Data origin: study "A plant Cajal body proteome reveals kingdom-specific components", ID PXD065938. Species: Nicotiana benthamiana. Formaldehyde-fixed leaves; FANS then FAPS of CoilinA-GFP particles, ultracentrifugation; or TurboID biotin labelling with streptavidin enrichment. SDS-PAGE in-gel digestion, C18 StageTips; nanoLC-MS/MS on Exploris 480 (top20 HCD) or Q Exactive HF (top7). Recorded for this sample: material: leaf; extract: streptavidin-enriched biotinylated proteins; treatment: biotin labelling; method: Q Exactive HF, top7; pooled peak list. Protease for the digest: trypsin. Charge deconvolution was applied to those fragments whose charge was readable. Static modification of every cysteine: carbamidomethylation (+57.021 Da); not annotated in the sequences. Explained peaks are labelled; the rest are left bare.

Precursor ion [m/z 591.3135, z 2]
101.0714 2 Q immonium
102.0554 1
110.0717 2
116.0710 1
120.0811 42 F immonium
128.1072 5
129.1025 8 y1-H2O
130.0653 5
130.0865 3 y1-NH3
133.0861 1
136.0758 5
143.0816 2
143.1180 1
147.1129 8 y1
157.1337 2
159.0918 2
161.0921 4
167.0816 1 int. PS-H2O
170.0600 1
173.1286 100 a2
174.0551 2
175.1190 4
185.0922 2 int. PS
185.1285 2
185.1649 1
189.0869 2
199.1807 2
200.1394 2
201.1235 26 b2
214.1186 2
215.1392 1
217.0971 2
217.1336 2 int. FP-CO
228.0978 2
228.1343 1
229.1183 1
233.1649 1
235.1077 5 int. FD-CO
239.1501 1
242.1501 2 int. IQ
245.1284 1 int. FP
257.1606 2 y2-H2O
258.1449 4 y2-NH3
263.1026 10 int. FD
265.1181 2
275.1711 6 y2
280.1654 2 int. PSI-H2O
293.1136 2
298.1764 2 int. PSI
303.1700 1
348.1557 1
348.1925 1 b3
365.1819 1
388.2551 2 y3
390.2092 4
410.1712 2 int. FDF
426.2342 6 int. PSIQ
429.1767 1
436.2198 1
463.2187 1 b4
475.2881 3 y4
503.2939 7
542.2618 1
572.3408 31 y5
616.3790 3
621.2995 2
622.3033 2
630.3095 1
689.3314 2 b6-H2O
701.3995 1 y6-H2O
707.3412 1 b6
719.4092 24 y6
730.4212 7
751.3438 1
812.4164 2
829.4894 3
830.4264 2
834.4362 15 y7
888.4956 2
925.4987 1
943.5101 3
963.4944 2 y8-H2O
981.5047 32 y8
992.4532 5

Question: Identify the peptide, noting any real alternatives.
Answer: SIFDFPSIQK
Assignment confidence: 0.99

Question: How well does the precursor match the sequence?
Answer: By calculation the m/z is 591.3137, which means an error of -0.3 ppm.

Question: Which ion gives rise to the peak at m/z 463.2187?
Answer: mz=463.2187; ion=b4; description=the first 4 residues (SIFD), charge 1+